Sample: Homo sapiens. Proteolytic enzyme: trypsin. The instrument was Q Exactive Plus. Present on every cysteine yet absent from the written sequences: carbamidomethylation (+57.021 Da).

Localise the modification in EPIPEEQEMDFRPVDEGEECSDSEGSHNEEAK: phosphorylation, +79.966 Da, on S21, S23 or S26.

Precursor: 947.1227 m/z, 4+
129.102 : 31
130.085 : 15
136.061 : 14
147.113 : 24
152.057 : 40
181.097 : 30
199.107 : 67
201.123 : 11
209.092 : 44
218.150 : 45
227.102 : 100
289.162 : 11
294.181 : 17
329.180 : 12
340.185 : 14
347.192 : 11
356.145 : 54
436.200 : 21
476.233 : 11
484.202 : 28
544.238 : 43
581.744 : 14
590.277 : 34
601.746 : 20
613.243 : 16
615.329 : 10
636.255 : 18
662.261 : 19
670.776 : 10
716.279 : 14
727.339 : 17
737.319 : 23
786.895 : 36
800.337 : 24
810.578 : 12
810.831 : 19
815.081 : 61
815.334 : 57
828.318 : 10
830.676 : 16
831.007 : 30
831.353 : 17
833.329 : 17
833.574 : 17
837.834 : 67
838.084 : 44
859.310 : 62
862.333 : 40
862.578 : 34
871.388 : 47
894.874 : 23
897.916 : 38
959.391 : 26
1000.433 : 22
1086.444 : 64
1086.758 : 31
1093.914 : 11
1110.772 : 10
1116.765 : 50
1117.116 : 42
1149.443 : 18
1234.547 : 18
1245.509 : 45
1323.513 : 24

The residue carrying it is S21: EPIPEEQEMDFRPVDEGEECS[Phospho]DSEGSHNEEAK. S21, not S23, is consistent with y10 2+ at 544.238 and y11 2+ at 601.746. Fits S21, not S26: y10 2+ at 544.238, y8 at 871.388 and y9 at 1000.433.

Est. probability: 95%
Fragment annotation: 129.102 y1-H2O, 130.085 y1-NH3, 147.113 y1, 199.107 a2, 201.123 y2-NH3, 209.092 b2-H2O, 218.150 y2, 227.102 b2, 329.180 y3-H2O, 340.185 b3, 347.192 y3, 356.145 int. PEE, 436.200 y8 2+, 476.233 y4, 484.202 int. PEEQ, 544.238 y10 2+, 590.277 y5, 601.746 y11 2+, 613.243 int. PEEQE, 636.255 y12-H3PO4 2+, 716.279 y13-H3PO4 2+, 727.339 y6, 862.333 y29 4+, 862.578 y29 4+ isotope, 871.388 y8, 897.916 b15-H2O 2+, 1000.433 y9, 1093.914 y20-H3PO4 2+, 1149.443 y29 3+, 1245.509 y22-H3PO4 2+